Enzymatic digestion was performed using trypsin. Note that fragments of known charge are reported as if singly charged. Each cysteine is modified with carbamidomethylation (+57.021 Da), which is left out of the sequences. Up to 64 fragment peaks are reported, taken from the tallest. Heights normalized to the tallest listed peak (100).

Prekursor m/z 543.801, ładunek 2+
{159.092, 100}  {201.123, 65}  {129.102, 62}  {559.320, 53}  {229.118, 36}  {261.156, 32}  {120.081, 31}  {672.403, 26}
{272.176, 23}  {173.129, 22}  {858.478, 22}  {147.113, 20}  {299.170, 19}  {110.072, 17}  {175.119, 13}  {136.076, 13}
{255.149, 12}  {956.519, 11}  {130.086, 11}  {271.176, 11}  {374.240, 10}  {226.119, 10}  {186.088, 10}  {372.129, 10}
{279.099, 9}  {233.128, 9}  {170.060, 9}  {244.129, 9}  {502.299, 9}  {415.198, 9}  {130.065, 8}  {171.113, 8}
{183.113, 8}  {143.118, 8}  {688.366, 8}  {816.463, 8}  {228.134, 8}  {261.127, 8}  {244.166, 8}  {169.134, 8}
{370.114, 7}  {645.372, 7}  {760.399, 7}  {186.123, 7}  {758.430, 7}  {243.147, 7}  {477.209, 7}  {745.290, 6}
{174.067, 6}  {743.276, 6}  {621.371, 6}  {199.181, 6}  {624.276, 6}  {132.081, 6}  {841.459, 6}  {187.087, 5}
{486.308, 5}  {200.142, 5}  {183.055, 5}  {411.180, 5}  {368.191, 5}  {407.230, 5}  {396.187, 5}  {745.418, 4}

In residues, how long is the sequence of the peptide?
It contains 10 residues.

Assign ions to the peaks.
- y1, 147.11
- y2, 261.16
- y3, 374.24
- y5, 502.30
- y6, 559.32
- y7, 672.40
- y8, 858.48
- b2, 229.12
- b3, 415.20
- y1-H2O, 129.10
- y1-NH3, 130.09
- y2-H2O, 243.15
- y2-NH3, 244.13
- y8-NH3, 841.46
- a2, 201.12
- int(LG-CO), 143.12
- int(LG), 171.11
- int(GGA), 186.09
- int(LN), 228.13
- int(ALN), 299.17
- immonium W, 159.09

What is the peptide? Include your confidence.
VEWLGGALNK [confident, 99%]

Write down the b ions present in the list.
b2 and b3.

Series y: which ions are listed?
y1, y2, y3, y5, y6, y7 and y8.

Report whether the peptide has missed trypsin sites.
No site was missed.

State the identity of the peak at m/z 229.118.
The ion b2 gives the peak at m/z 229.118; it corresponds to the first 2 residues (VE), charge 1+.